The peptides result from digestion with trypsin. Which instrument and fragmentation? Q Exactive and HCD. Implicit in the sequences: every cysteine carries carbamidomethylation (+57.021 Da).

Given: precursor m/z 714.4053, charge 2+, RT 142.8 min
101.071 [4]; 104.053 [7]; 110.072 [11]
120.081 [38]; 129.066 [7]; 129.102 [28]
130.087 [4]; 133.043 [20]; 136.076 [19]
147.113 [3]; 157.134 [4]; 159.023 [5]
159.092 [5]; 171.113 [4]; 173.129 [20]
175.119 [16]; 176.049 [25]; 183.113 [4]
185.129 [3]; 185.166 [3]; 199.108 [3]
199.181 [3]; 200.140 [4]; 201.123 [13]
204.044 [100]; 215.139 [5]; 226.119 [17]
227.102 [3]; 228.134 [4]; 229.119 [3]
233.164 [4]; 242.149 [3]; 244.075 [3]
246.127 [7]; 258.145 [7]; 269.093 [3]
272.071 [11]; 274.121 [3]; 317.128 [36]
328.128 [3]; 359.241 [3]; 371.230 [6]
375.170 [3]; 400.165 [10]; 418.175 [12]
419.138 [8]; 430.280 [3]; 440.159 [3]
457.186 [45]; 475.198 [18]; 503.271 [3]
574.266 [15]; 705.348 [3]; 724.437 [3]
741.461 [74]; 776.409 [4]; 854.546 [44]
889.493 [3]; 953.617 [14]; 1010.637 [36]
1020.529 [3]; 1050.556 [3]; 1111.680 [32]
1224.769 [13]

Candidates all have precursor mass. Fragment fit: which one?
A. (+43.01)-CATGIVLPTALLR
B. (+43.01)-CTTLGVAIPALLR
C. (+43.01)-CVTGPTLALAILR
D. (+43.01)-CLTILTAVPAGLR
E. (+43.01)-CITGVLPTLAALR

Final answer: E, (+43.01)-CITGVLPTLAALR. Matched ions (b and y): 3 for A, 3 for B, 3 for C, 7 for D and 14 for E.

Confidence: 90%
Peak labels:
133.043 → Imm-C(cam)
157.134 → internal-LA-CO
171.113 → internal-PT-CO
175.119 → y1
176.049 → a1
185.129 → internal-LA
199.108 → internal-PT
204.044 → b1
215.139 → internal-IT
258.145 → internal-TGV
317.128 → b2
359.241 → y3
371.230 → internal-ITGV
400.165 → b3-H2O
418.175 → b3
430.280 → y4
457.186 → b4-H2O
475.198 → b4
574.266 → b5
724.437 → y7-NH3
741.461 → y7
854.546 → y8
953.617 → y9
1010.637 → y10
1111.680 → y11
1224.769 → y12